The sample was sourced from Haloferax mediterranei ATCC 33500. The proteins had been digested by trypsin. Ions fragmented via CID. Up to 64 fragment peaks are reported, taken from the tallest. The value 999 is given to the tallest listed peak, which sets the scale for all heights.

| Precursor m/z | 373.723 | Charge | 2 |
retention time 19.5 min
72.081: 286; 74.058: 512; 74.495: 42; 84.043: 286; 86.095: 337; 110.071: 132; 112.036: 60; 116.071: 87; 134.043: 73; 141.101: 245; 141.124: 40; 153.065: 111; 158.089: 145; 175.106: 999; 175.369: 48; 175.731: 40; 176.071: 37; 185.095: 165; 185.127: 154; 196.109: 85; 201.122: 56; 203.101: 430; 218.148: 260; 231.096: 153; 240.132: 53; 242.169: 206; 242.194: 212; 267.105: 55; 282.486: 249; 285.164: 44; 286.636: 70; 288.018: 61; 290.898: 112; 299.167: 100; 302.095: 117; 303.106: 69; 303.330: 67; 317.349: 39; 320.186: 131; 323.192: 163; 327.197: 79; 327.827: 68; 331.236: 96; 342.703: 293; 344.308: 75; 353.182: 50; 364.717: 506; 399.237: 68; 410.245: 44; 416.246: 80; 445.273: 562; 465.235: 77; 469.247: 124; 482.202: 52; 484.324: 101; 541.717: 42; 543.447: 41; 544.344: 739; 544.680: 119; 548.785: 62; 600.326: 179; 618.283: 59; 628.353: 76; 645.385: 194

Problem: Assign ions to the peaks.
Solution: y(2) 218.148, y(3) 331.236, y(4) 445.273, y(5) 544.344, y(6) 645.385, y(6)²⁺ 323.192, b(2) 203.101, b(6) 600.326, y(2)-NH3 201.122, y(6)-NH3 628.353, a(1) 74.058, a(2) 175.106, parent-H2O²⁺ 364.717, internal LA 185.127, internal NLA 299.167, internal VNL 327.197, imm V 72.081, imm L/I 86.095

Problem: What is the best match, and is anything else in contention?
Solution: TTVNLAK, 0.99